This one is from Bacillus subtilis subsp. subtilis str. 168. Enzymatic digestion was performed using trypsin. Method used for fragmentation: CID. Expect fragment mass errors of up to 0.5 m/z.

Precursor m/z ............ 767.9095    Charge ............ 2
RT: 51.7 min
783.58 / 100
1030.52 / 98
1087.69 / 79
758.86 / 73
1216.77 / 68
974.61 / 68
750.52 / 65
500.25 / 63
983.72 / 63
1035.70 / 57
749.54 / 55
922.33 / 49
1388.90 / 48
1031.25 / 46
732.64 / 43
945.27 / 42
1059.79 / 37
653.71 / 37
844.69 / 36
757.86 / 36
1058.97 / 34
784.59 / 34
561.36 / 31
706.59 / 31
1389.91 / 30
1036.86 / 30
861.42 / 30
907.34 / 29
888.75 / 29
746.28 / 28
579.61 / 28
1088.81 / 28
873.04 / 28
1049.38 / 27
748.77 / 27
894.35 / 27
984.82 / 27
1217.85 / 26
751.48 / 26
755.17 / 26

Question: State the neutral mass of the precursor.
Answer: Result 1533.804 Da; calc: (m/z − 1.00728) × 2.

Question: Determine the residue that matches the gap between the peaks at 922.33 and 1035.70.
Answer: It works out to 113.37, which fits leucine or isoleucine (L/I) (residue mass 113.08).

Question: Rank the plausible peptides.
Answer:
* IRDDLFTLLEGDK (confident)

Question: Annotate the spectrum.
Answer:
mz,ion
500.25,b4
561.36,y5
758.86,precursor-H2O++
861.42,b7
922.33,y8
974.61,b8
1035.70,y9
1036.86,y9 M+1
1087.69,b9
1088.81,b9 M+1
1216.77,b10
1217.85,b10 M+1
1388.90,b12
1389.91,b12 M+1

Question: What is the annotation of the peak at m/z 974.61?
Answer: The ion b8 accounts for m/z 974.61: the first 8 residues (IRDDLFTL), charge 1+.

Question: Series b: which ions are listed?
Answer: b4, b7, b8, b9, b10 and b12.

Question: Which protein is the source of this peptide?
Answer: Aspartokinase 3 (yclM, P94417), residues 93 to 105.